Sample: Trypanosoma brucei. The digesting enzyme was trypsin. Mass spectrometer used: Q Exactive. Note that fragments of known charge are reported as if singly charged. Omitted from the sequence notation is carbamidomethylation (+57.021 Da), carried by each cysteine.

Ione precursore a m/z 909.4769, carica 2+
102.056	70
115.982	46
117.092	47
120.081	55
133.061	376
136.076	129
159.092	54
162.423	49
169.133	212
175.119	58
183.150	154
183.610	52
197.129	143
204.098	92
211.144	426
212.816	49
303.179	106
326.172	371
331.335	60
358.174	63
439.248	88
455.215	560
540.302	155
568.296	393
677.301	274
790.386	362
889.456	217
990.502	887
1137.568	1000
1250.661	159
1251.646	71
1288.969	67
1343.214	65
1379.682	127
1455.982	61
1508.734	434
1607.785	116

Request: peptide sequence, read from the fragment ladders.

The uncharged mass of the precursor at m/z 909.4769 (2+) is 1816.939 Da.

For the y series, read from the C-terminus and start from water plus a proton (19.018):
y1 175.119: +156.101 = R
y2 303.179: +128.060 = Q
y? 677.301: +374.122 = an open gap
y? 790.386: +113.085 = L/I
y? 889.456: +99.070 = V
y? 990.502: +101.046 = T
y? 1137.568: +147.066 = F
y? 1250.661: +113.093 = L/I
y? 1508.734: +258.073 = maybe E + E
y? 1607.785: +99.051 = V
End of the y ladder to MH+: 210.16 = an open gap

b ions in order from the N-terminus, measured from a proton (1.007):
b2 211.144: +210.137 = tentatively L/I + P, order unknown
b4 439.248: +228.104 = tentatively D + L/I, or E + V, or M + P, or N + N, order unknown
b5 568.296: +129.048 = E

The complement of y 1508.734 lies 129.03 from b 439.248: E

These singly charged ions give only part of the sequence: <210.137>VEELFTVL<374.122>QR. L stands for leucine or isoleucine, which have the same mass.

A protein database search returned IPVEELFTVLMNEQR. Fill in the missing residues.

210.137: IP, 210.137 by calculation
374.122: MNE, 374.126 by calculation
Peptide mass: 1816.939 Da (calculated).

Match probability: 0.99
Annotated peaks:
y1	175.12
y2	303.18
y5	677.30
y6	790.39
y7	889.46
y8	990.50
y9	1137.57
y10	1250.66
y11	1379.68
y12	1508.73
y13	1607.79
b2	211.14
b4	439.25
b5	568.30
a2	183.15
a5	540.30
internal PV-CO	169.13
internal PV	197.13
internal PVE	326.17
internal PVEE	455.22
immonium E	102.06
immonium F	120.08